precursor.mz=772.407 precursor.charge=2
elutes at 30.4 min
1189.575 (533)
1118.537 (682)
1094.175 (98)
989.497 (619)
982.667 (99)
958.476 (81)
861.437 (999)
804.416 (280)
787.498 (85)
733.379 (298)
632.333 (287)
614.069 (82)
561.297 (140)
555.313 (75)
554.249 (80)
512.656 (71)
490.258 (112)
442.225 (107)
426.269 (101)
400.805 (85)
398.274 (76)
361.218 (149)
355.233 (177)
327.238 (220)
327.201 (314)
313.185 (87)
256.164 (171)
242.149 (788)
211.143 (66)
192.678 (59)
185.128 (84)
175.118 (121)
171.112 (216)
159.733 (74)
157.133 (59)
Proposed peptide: VAALAEQGATAAESVR (confidence 99%)
PTMs: none
Explained intensity: 87%
Bond coverage: 13 of 15
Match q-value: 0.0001
Taxon: Mycolicibacterium smegmatis
Order not fixed by the main ion series: V1-A2, S14-V15
Fragment assignments: 157.133 [internal-AL-CO], 171.112 [b2], 175.118 [y1], 185.128 [internal-AL], 242.149 [b3], 256.164 [internal-AAL], 327.201 [internal-AALA], 327.238 [a4], 355.233 [b4], 361.218 [y3], 398.274 [a5], 426.269 [b5], 442.225 [internal-LAEQ], 490.258 [y4], 555.313 [b6], 561.297 [y5], 632.333 [y6], 733.379 [y7], 804.416 [y8], 861.437 [y9], 989.497 [y10], 1118.537 [y11], 1189.575 [y12]

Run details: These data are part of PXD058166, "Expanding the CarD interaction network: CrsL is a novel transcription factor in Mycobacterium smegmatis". The material is from Mycolicibacterium smegmatis. Sample details: material: cells; genotype: ApeB-FLAG; treatment: anhydrotetracycline induction; dose: 10 ng/mL anhydrotetracycline; time: stationary phase (24 h); medium: Middlebrook 7H9 with 0.2% glycerol and 0.05% Tween 80; extract: anti-FLAG immunoprecipitation eluate. Digestion of the proteins employed trypsin. MS2 spectra: HCD, acquired on Orbitrap Fusion Lumos.